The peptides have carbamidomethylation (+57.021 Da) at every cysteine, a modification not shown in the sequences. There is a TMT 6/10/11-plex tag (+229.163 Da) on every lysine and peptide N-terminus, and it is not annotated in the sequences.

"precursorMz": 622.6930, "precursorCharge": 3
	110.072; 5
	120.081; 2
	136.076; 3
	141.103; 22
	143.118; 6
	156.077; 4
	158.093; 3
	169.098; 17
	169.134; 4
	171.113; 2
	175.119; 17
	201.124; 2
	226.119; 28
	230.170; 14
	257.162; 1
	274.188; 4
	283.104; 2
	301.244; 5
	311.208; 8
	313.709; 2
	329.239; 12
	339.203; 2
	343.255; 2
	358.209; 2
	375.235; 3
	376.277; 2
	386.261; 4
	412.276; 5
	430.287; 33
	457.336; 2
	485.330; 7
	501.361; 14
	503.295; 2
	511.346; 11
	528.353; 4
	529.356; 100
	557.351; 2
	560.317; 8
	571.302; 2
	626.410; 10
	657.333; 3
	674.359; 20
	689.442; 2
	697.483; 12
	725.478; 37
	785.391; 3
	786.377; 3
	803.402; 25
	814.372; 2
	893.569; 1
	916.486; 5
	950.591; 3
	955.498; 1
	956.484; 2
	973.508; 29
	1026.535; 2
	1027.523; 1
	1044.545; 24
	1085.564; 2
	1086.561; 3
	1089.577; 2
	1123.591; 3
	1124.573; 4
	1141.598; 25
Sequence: VTVPVPAGIENGQTVR
Assignment confidence: 99%
Other contenders: none close
PTMs: only the fixed ones
Elemental formula: C79[13C]4H141N22[15N]O25
Mass error: -0.1 ppm
Precursor neutral mass: 1865.057 Da
Order not fixed by the main ion series: none
Annotated peaks: 175.119 -> y1+, 274.188 -> y2+, 375.235 -> y3+, 503.295 -> y4+, 560.317 -> y5+, 674.359 -> y6+, 803.402 -> y7+, 916.486 -> y8+, 973.508 -> y9+, 1044.545 -> y10+, 1141.598 -> y11+, 571.302 -> y11++, 329.239 -> b1+, 430.287 -> b2+, 529.356 -> b3+, 626.410 -> b4+, 725.478 -> b5+, 893.569 -> b7+, 950.591 -> b8+, 158.093 -> y1-NH3+, 257.162 -> y2-NH3+, 358.209 -> y3-NH3+, 657.333 -> y6-NH3+, 785.391 -> y7-H2O+, 786.377 -> y7-NH3+, 955.498 -> y9-H2O+, 956.484 -> y9-NH3+, 1026.535 -> y10-H2O+, 1027.523 -> y10-NH3+, 1123.591 -> y11-H2O+, 1124.573 -> y11-NH3+, 412.276 -> b2-H2O+, 511.346 -> b3-H2O+, 301.244 -> a1+, 501.361 -> a3+, 697.483 -> a5+, 141.103 -> PA-CO internal, 143.118 -> GI-CO internal, 169.098 -> PA internal, 171.113 -> GI internal, 201.124 -> TV internal, 226.119 -> PAG internal, 339.203 -> PAGI internal, 230.170 -> whole tag

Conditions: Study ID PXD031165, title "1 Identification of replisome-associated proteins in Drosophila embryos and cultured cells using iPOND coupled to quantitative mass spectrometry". This one is from Drosophila melanogaster. The protein sample was treated with trypsin for digestion. Fragmentation type: HCD.